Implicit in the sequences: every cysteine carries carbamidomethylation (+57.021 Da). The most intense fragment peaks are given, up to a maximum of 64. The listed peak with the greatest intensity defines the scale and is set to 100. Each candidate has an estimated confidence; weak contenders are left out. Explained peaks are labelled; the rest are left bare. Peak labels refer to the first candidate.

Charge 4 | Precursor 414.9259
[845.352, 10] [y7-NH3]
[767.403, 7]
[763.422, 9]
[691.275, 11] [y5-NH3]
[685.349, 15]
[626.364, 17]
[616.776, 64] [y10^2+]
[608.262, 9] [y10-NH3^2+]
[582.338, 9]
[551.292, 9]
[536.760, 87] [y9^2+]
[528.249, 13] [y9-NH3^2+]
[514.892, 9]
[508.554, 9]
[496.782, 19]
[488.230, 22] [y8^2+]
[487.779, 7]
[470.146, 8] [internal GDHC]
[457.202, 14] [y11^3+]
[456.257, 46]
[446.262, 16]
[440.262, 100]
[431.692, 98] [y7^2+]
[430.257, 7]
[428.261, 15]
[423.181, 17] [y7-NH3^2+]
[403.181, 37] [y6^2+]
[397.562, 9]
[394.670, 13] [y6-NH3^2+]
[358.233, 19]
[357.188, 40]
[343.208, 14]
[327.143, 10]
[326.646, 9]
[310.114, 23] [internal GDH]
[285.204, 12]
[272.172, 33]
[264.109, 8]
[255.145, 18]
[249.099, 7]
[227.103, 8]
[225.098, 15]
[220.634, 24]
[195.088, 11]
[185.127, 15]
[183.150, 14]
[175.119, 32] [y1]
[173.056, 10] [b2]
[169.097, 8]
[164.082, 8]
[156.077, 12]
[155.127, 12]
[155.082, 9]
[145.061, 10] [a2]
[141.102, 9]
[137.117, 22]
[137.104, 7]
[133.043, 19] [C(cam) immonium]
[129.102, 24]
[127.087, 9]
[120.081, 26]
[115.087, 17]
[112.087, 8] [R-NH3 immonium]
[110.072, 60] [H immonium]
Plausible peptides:
1. N[Deamidated]GDHCPLGPGRCCR, probability 0.99
Mods: deamidation on N1 | Calculated mass: 1655.6715 Da | Precursor error: +1.8 ppm | Source protein: Growth/differentiation factor 15 (GDF15, Q99988) | Residues: 199-212 | Stretches of unproven order: N1-G2, P9-C13

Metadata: Sample origin: Homo sapiens. Conditions of this sample: material: FFPE prostate tissue; extract: whole cell protein extract; method: super-SILAC spike-in, SAX fractionation, Q Exactive. Digested with trypsin. The fragments were produced by HCD.